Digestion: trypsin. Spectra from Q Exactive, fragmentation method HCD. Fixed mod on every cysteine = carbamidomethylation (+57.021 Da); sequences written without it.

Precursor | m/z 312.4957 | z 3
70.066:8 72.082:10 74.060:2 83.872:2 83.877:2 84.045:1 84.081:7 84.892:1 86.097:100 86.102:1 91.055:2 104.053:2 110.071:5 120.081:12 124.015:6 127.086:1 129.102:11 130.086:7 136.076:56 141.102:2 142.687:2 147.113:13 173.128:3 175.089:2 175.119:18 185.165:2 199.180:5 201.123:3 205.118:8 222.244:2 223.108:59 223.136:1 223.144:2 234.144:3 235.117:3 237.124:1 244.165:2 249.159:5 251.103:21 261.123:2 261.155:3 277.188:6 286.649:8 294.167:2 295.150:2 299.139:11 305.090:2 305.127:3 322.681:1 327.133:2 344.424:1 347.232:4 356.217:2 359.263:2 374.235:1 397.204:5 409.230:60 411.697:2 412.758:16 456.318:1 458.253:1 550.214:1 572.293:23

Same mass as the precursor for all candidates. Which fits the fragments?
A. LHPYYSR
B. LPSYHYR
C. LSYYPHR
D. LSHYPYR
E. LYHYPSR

Result: C, LSYYPHR.

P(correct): 95%
Peak identities: 86.097 is imm L/I, 409.230 is y3, 223.108 is int SY-CO, 136.076 is imm Y, 572.293 is y4, 251.103 is int SY, 175.119 is y1, 299.139 is int YY-CO, 205.118 is y3++, 286.649 is y4++, 70.066 is imm P, 110.071 is imm H, 235.117 is int PH, 173.128 is a2, 201.123 is b2, 411.697 is y6++, 294.167 is y2-H2O, 295.150 is y2-NH3, 261.123 is int YP, 327.133 is int YY